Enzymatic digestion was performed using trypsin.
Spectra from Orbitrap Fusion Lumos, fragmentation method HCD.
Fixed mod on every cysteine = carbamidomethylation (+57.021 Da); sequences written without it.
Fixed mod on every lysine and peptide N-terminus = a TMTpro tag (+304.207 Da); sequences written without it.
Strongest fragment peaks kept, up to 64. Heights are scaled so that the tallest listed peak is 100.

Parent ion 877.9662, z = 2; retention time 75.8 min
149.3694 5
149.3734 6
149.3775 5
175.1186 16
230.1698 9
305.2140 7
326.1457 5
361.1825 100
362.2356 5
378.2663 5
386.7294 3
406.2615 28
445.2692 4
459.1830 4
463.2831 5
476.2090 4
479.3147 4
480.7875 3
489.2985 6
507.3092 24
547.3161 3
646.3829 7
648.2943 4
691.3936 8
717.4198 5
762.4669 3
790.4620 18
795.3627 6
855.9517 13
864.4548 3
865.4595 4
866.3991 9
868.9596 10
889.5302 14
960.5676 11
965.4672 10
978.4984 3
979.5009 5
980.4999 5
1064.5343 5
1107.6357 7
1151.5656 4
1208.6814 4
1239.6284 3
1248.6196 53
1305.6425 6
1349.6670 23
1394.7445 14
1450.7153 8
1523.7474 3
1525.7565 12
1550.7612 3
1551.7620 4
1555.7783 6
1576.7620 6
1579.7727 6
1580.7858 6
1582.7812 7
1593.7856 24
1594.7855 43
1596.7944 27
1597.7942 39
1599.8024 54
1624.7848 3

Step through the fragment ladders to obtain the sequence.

Precursor m/z = 877.9662, charge = 2+, neutral mass = 1753.918 Da.

y ions in order from the C-terminus, measured from water plus a proton (19.018):
y1 175.1186: +156.1008 = R
y? 361.1825: +186.0639 = a gap that could be W, or A + D, or E + G
y? 476.2090: +115.0265 = D
y? 648.2943: +172.0853 = a gap that could be A + T
y? 795.3627: +147.0684 = F
y? 866.3991: +71.0364 = A
y? 965.4672: +99.0681 = V
y? 1064.5343: +99.0671 = V
y? 1151.5656: +87.0313 = S
y? 1248.6196: +97.0540 = P
y? 1349.6670: +101.0474 = T
Last y ion to MH+: 405.26 = T with the terminal +304.21

b series, N-terminal residue first, counted from a proton (1.007):
b1 406.2615: +405.2542 = T with the terminal +304.21
b2 507.3092: +101.0477 = T
b4 691.3936: +184.0844 = a gap that could be P + S
b5 790.4620: +99.0684 = V
b6 889.5302: +99.0682 = V
b7 960.5676: +71.0374 = A
b8 1107.6357: +147.0681 = F
b9 1208.6814: +101.0457 = T
b? 1394.7445: +186.0631 = a gap that could be W, or A + D, or E + G
What remains between the final b ion and the whole peptide (MH+, less water)? 342.17 = a gap that could be R + W

Given the precursor mass, the b ion at 1208.6814 and the y ion at 476.2090 break bonds that are 71.04 apart: A

What the steps support is TTPSVVAFTAD[186.0639]R; they leave the rest open.

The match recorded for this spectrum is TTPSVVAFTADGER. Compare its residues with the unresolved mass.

186.0639 = GE (calculated 186.064)
Its calculated mass is 1753.917 Da, and the precursor gives 1753.918.

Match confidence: 99%
Peak labels: 175.12: y1 | 305.21: tag ion | 361.18: y3 | 378.27: a1 | 406.26: b1 | 459.18: y4-NH3 | 476.21: y4 | 479.31: a2 | 489.30: b2-H2O | 507.31: b2 | 648.29: y6 | 691.39: b4 | 762.47: a5 | 790.46: b5 | 795.36: y7 | 866.40: y8 | 868.96: precursor-H2O 2+ | 889.53: b6 | 960.57: b7 | 965.47: y9 | 1064.53: y10 | 1107.64: b8 | 1151.57: y11 | 1208.68: b9 | 1248.62: y12 | 1349.67: y13 | 1394.74: b11